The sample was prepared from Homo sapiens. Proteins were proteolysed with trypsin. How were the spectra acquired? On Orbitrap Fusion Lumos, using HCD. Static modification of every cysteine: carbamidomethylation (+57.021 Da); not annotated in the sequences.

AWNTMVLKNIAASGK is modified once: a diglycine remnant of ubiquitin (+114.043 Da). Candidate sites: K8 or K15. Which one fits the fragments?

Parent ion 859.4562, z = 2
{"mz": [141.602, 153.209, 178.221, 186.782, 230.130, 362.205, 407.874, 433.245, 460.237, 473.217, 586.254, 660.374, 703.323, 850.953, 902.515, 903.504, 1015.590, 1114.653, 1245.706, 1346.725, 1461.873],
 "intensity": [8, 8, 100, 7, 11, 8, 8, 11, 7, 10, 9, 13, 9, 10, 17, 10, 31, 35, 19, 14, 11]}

y4 at 362.205 and y5 at 433.245 can be matched with the modification on K8, but not with it on K15. The modification lies on K8, hence AWNTMVLK(gg)NIAASGK.

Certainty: almost certain
Interpreted peaks:
230.13,a2
362.21,y4
433.25,y5
473.22,b4
586.25,b5-H2O
660.37,y7
703.32,b6
850.95,precursor-NH3²⁺
902.52,y8
1015.59,y9
1114.65,y10
1245.71,y11
1346.73,y12